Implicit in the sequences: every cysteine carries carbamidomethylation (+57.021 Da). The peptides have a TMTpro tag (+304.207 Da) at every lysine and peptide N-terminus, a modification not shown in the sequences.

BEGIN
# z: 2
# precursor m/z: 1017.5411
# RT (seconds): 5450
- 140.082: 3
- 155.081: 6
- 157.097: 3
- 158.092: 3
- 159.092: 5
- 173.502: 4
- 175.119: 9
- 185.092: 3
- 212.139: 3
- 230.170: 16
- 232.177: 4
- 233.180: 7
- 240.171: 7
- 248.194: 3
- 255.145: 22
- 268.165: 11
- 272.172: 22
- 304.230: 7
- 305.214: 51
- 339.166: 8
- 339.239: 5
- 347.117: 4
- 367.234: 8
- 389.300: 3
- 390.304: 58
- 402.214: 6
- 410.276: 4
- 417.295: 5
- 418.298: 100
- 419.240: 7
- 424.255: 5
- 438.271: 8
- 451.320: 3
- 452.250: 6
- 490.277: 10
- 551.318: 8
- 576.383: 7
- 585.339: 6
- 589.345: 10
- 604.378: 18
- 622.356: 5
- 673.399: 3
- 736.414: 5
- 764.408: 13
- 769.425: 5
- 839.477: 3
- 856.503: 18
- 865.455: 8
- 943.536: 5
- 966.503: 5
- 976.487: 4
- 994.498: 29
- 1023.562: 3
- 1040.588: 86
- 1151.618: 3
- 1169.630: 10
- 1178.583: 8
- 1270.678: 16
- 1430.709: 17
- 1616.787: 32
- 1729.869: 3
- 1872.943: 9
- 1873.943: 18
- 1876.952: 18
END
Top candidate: IWCTEPSPGIVAFPR
Estimated confidence: confident
Molecular formula: C88[13C]7H145N21[15N]2O24S
Precursor error: -2.6 ppm
Intensity explained: 83%
Bond coverage: 12 of 14
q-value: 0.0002
Precursor neutral mass: 2033.068 Da
Annotated peaks: y(1) 175.119; y(2) 272.172; y(3) 419.240; y(4) 490.277; y(5) 589.345; y(8) 856.503; y(9) 943.536; y(10) 1040.588; y(11) 1169.630; y(12) 1270.678; y(13) 1430.709; y(14) 1616.787; b(1) 418.298; b(2) 604.378; b(3) 764.408; b(4) 865.455; b(5) 994.498; b(7) 1178.583; y(1)-NH3 158.092; y(2)-NH3 255.145; y(3)-NH3 402.214; y(8)-NH3 839.477; y(10)-NH3 1023.562; y(11)-H2O 1151.618; b(5)-H2O 976.487; a(1) 390.304; a(2) 576.383; a(3) 736.414; a(5) 966.503; PG internal 155.081; PS-CO internal 157.097; PS internal 185.092; PGI internal 268.165; PSPG internal 339.166; WC internal 347.117; PGIV internal 367.234; PGIVA internal 438.271; PSPGI internal 452.250; PSPGIV internal 551.318; PGIVAF internal 585.339; immonium W 159.092; cleaved tag 305.214

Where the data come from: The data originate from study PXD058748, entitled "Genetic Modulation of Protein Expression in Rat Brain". Species: Rattus norvegicus. Recorded for this sample: material: whole brain. The sample was digested using trypsin. Setup: Orbitrap Fusion, HCD.